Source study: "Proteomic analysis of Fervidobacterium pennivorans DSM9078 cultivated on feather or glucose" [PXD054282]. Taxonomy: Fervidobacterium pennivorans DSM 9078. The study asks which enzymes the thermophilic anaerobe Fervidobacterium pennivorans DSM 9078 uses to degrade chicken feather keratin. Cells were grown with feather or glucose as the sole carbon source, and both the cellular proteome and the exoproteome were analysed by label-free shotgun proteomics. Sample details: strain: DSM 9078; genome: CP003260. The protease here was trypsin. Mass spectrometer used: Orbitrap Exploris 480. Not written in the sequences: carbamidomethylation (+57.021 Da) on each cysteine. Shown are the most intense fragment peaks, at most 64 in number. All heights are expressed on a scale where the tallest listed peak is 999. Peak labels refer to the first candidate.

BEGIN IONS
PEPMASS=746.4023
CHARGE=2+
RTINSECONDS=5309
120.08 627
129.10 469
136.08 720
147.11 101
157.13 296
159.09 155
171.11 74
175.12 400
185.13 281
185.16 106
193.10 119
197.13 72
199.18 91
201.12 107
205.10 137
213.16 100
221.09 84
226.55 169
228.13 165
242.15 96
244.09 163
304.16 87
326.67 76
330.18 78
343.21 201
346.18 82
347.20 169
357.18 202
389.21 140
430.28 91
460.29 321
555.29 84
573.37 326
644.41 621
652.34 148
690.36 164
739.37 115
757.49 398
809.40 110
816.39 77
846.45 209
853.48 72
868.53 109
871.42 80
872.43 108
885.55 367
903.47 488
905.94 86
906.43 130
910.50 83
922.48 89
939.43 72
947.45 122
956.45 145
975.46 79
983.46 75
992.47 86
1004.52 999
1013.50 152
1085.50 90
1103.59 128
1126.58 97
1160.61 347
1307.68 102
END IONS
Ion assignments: imm F 120.08, a2 157.13, y1 175.12, b2 185.13, internal FGV 304.16, b4 389.21, y4 430.28, y6 690.36, y8 846.45, y9 903.47, y10 1004.52, y11 1103.59, y12 1160.61, y13 1307.68
Peptide call: AIFGVTGGVMEAALR (50%); ALFGVTGGVMEAALR (50%)
I/L variants: identical fragment masses.